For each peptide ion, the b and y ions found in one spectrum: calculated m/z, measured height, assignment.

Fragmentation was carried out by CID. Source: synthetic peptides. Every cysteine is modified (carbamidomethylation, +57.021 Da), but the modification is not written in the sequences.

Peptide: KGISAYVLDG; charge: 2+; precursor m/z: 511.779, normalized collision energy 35
#1 [191.066, 20] (y2)
#2 [229.142, 13] (b5(2+))
#3 [299.208, 2] (b3)
#4 [304.150, 11] (y3)
#5 [360.208, 2] (b7(2+))
#6 [386.240, 2] (b4)
#7 [403.219, 7] (y4)
#8 [416.750, 17] (b8(2+))
#9 [457.277, 8] (b5)
#10 [474.263, 100] (b9(2+))
#11 [566.282, 5] (y5)
#12 [620.340, 12] (b6)
#13 [637.319, 1] (y6)
#14 [719.409, 51] (b7)
#15 [724.351, 1] (y7)
#16 [832.493, 63] (b8)

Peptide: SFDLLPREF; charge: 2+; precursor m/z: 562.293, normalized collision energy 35
#1 [235.108, 5] (b2)
#2 [350.135, 15] (b3)
#3 [445.243, 15] (y7(2+))
#4 [451.230, 2] (y3)
#5 [463.219, 16] (b4)
#6 [479.753, 2] (b8(2+))
#7 [548.283, 100] (y4)
#8 [576.303, 31] (b5)
#9 [661.367, 22] (y5)
#10 [774.451, 6] (y6)
#11 [829.457, 2] (b7)
#12 [889.478, 15] (y7)
#13 [958.499, 2] (b8)

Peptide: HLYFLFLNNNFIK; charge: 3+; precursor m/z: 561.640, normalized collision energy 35
#1 [251.150, 4] (b2)
#2 [260.197, 7] (y2)
#3 [261.158, 44] (y4(2+))
#4 [281.145, 3] (b4(2+))
#5 [318.179, 1] (y5(2+))
#6 [375.201, 17] (y6(2+))
#7 [407.265, 11] (y3)
#8 [411.221, 30] (b6(2+))
#9 [414.214, 12] (b3)
#10 [431.743, 48] (y7(2+))
#11 [467.763, 79] (b7(2+))
#12 [505.277, 43] (y8(2+))
#13 [521.308, 13] (y4)
#14 [524.784, 15] (b8(2+))
#15 [561.282, 1] (b4)
#16 [581.806, 7] (b9(2+))
#17 [635.351, 40] (y5)
#18 [638.827, 9] (b10(2+))
#19 [674.366, 67] (b5)
#20 [712.362, 31] (b11(2+))
#21 [749.394, 95] (y6)
#22 [768.904, 100] (b12(2+))
#23 [773.427, 2] (y12(2+))
#24 [821.434, 66] (b6)
#25 [862.478, 71] (y7)
#26 [934.519, 11] (b7)
#27 [1009.547, 9] (y8)

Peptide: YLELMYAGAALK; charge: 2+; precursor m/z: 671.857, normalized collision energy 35
#1 [260.197, 5] (y2)
#2 [277.155, 31] (b2)
#3 [331.234, 9] (y3)
#4 [402.271, 10] (y4)
#5 [406.197, 33] (b3)
#6 [459.293, 46] (y5)
#7 [519.281, 39] (b4)
#8 [530.330, 37] (y6)
#9 [533.784, 4] (y10(2+))
#10 [590.326, 4] (y11(2+))
#11 [650.322, 43] (b5)
#12 [693.393, 100] (y7)
#13 [813.385, 20] (b6)
#14 [824.433, 86] (y8)
#15 [884.422, 29] (b7)
#16 [937.518, 64] (y9)
#17 [941.444, 8] (b8)
#18 [1012.481, 12] (b9)
#19 [1066.560, 98] (y10)
#20 [1083.518, 12] (b10)
#21 [1179.644, 3] (y11)
#22 [1196.602, 16] (b11)